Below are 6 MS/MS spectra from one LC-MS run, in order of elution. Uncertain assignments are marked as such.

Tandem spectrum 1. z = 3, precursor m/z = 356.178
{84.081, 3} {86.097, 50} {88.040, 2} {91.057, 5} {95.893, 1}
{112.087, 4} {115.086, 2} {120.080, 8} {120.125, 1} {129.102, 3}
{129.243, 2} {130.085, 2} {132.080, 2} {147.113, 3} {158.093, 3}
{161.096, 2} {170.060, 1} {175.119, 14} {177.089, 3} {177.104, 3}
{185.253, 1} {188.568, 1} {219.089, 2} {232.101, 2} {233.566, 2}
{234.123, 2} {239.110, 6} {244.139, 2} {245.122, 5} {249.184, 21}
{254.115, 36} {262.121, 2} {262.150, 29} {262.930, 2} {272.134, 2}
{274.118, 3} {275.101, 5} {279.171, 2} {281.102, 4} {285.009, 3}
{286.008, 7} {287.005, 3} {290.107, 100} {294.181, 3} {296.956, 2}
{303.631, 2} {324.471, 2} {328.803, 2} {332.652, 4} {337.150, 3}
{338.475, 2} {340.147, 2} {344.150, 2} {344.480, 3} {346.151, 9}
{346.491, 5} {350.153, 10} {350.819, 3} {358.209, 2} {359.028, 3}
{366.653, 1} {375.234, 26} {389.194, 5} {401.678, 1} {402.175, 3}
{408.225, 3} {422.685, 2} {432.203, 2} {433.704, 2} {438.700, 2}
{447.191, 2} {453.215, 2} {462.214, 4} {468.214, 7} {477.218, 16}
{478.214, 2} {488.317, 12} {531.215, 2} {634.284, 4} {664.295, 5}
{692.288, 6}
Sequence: ISAGPDLISR + a calcium ion in place of two protons (+37.947 Da) (site open) (90%)
Explained peaks: immonium L/I 86.097, y2 262.150, y3 375.234, y9++ 477.218, y1 175.119, y4 488.317, y9-H2O++ 468.214, b7 692.288, a7 664.295, y2-NH3 245.122, immonium R-NH3 112.087, b5-H2O 408.225, y1-NH3 158.093, y8++ 433.704, y2-H2O 244.139, y3-NH3 358.209

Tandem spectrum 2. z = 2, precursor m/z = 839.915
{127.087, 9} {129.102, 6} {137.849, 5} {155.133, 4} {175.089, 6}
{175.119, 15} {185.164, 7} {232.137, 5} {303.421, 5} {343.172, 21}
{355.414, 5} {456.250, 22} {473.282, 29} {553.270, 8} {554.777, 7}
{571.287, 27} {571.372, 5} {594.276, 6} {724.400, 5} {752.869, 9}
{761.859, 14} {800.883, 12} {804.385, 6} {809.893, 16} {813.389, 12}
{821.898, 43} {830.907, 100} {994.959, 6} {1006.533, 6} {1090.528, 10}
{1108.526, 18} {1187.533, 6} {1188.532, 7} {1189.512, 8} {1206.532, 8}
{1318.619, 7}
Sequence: RADLDAQLVADNIAR with a calcium ion in place of two protons (+37.947 Da) (unlocalised) (40%)
Explained peaks: prec-H2O++ 830.907, y4 473.282, b5 571.287, b4 456.250, b3 343.172, y10 1108.526, y1 175.119, y14++ 761.859, y10-H2O 1090.528, b14++ 752.869, b5-H2O 553.270, b11-NH3 1189.512, b11 1206.532, b11-H2O 1188.532, y10++ 554.777, y12-H2O 1318.619

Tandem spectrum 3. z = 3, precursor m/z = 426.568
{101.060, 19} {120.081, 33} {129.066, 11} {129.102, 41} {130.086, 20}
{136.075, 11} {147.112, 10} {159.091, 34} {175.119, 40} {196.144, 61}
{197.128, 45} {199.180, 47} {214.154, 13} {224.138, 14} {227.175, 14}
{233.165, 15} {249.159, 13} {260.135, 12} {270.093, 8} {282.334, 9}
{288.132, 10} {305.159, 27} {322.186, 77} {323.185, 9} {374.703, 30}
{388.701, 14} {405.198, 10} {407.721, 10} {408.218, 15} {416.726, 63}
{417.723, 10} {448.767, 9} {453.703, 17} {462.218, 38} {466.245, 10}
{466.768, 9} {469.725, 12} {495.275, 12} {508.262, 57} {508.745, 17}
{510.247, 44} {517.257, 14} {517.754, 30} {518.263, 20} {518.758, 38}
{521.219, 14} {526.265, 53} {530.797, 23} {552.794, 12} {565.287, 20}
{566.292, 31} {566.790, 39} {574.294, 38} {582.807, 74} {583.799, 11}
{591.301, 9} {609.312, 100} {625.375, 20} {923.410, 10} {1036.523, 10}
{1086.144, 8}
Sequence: LKPGERIVEAK with a calcium ion in place of two protons (+37.947 Da); the site is not settled (40%)
Explained peaks: y10++ 582.807, b7++ 416.726, y9-NH3++ 510.247, y1-H2O 129.102, b10++ 13C 566.790, y9++ 518.758, y10-NH3++ 574.294, b10++ 566.292, y1-NH3 130.086, b7-H2O++ 407.721, y1 147.112, y9 1036.523

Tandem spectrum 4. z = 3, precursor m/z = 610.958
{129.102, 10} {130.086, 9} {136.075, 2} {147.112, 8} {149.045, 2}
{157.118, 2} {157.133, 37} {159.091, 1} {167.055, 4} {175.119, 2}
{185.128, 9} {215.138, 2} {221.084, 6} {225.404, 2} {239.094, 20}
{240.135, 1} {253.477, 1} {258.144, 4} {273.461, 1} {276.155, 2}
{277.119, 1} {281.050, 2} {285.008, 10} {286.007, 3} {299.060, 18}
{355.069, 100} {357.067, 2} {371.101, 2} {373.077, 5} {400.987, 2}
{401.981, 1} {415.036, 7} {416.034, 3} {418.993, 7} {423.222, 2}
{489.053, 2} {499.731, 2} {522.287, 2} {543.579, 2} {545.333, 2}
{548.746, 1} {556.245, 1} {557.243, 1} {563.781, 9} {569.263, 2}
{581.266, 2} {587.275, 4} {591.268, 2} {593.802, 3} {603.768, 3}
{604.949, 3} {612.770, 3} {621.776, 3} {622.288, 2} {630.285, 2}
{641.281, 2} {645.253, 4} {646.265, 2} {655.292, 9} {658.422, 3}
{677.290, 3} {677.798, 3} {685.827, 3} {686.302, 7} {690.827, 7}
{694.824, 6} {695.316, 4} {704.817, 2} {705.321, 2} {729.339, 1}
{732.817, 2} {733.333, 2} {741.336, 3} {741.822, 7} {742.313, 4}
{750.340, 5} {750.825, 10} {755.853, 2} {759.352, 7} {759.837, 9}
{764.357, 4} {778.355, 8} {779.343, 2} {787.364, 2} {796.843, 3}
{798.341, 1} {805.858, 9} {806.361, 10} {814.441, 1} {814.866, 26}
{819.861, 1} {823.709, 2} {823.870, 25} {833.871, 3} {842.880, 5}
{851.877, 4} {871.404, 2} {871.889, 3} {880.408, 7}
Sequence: ALEEFDARLPEVFEK, carrying a calcium ion in place of two protons (+37.947 Da) at an undetermined site (90%)
Explained peaks: a2 157.133, y13-H2O++ 814.866, y13++ 823.870, y1-H2O 129.102, y12-NH3++ 750.825, b2 185.128, b11++ 655.292, y9++ 563.781, y1-NH3 130.086, y1 147.112, b13++ 778.355, y12++ 759.352, y14++ 880.408, y11++ 694.824, b14++ 842.880, y12-H2O++ 750.340, y14+++ 587.275, y2-H2O 258.144, y14-NH3++ 871.889, y11-H2O++ 685.827, prec-H2O+++ 604.949, b14-H2O++ 833.871, b12++ 13C 705.321, b12++ 704.817, y2 276.155, y3 423.222, y14-H2O++ 871.404, y4 522.287

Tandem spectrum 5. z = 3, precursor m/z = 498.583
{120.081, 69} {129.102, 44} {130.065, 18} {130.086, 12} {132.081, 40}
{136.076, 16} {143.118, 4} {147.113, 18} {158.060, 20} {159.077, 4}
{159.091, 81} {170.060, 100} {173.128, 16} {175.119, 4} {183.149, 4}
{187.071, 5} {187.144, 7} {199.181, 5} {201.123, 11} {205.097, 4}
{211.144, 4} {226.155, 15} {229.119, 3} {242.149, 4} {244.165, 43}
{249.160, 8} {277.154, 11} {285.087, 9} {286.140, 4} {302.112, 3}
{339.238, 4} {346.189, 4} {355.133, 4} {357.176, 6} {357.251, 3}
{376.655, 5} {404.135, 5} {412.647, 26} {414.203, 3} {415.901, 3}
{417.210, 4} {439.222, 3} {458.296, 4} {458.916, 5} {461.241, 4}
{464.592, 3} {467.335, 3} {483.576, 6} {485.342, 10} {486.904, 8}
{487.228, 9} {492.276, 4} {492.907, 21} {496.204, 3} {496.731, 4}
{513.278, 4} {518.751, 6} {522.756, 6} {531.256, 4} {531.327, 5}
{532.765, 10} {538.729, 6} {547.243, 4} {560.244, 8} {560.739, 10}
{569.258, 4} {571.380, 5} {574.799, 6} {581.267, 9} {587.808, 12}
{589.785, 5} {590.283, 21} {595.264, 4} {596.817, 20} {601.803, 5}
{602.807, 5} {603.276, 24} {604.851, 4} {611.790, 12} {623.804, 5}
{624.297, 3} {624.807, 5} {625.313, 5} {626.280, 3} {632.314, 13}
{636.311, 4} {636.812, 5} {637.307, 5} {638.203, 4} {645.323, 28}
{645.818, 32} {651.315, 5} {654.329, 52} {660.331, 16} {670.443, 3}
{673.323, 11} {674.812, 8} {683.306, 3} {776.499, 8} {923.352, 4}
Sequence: WDLQQDVITIPK and a calcium ion in place of two protons (+37.947 Da), position not fixed by the fragments (90%)
Explained peaks: immonium W 159.091, y11++ 654.329, y1-H2O 129.102, y2 244.165, y11-NH3++ 645.818, y11-H2O++ 645.323, prec-NH3+++ 492.907, y10++ 596.817, y1 147.113, y2-H2O 226.155, y10-H2O++ 587.808, y1-NH3 130.086, int. DLQ 357.176, y5 571.380, y4 458.296, y3-H2O 339.238, b7 923.352, y3 357.251, b2 302.112, y6 670.443

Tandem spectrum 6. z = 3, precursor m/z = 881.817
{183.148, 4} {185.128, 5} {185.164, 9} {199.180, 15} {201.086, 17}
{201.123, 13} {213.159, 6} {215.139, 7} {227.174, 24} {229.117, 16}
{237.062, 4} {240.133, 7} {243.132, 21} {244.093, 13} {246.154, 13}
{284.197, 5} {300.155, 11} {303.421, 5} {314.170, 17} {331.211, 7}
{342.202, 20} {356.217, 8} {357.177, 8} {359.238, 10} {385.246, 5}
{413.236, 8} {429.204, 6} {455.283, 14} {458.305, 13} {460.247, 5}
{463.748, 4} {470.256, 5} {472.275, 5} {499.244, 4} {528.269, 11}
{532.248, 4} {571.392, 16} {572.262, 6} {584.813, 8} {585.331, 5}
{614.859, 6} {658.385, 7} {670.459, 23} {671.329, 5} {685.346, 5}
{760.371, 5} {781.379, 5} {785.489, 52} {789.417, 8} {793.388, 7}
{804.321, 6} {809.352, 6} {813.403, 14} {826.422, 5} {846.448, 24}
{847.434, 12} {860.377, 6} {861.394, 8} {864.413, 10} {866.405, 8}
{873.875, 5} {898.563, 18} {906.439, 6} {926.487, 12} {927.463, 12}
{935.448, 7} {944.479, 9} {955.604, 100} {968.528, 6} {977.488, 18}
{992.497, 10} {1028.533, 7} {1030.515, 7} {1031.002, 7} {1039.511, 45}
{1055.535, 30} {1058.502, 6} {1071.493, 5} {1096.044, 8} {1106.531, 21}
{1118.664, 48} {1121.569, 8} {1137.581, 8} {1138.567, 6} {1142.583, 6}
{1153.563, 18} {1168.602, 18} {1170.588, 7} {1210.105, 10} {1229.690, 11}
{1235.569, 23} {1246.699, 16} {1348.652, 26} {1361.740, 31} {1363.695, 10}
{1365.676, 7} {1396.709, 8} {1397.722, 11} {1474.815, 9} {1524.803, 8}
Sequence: AEVEKQQLELLDQYGIDVIVLAR picked at isotope +1 (99%)
Modified residues: none | Share of listed intensity explained: 58%
Explained peaks: y9 955.604, y7 785.489, y10 1118.664, y12 1361.740, b9 1055.535, int. LL 227.174, y6 670.459, int. LE 243.132, int. LLD 342.202, b10 1168.602, y8 898.563, b2 201.086, y11 1246.699, int. EV 229.117, y5 571.392, int. LL-CO 199.180, b7 813.403, y4 458.305, y2 246.154, int. DQ 244.093, int. EV-CO 201.123, b8 926.487, y11-NH3 1229.690, b9++ 528.269, b3 300.155, b12 13C 1397.722, y3 359.238, b15-NH3++ 864.413, y13 1474.815, int. VI-CO 185.164, int. LDQ 357.177, b12 1396.709, int. LEL 356.217, b10++ 584.813, b13 1524.803, int. LE-CO 215.139, int. VI 213.159, y11-H2O++ 614.859, b20++ 1142.583, b4 429.204, b6 685.346, int. LA 185.128, int. LLDQ 470.256, int. VLA 284.197, b8++ 463.748

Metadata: Sample species: Bacillus atrophaeus ATCC 9372. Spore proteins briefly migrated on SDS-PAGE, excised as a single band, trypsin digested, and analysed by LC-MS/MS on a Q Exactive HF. Experimental condition: strain: ATCC 9372; material: spores; extract: SDS-PAGE single band, trypsin digest. For digestion, trypsin was used. Acquisition instrument: Q Exactive HF.